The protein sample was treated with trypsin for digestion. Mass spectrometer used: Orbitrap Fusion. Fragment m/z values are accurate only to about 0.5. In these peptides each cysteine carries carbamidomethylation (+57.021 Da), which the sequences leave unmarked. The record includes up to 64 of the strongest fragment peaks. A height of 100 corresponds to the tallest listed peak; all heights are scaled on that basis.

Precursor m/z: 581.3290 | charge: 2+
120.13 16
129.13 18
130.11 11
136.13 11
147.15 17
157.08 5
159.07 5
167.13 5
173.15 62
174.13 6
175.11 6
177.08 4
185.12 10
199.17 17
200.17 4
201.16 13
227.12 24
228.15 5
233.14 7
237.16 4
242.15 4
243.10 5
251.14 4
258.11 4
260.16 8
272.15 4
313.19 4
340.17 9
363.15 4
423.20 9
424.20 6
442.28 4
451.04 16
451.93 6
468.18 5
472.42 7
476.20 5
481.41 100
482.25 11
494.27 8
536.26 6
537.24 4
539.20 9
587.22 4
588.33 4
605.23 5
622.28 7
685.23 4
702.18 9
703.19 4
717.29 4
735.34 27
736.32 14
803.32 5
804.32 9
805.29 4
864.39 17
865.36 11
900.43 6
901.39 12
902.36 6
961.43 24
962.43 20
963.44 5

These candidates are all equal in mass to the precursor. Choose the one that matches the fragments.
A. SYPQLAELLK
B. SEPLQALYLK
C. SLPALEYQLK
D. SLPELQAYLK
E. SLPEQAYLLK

Chosen: D (SLPELQAYLK).

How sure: 99%
Ion assignments: y8^2+ = 481.41; a2 = 173.15; y6 = 735.34; y8 = 961.43; y1-H2O = 129.13; y1 = 147.15; y7 = 864.39; y6 M+1 = 736.32; b2 = 201.16; Imm-Y = 136.13; y7 M+1 = 865.36; y3 = 423.20; y2 = 260.16; y4 = 494.27; y5 = 622.28; b8 = 902.36; y5-NH3 = 605.23; y2-NH3 = 243.10; y4-H2O = 476.20; y2-H2O = 242.15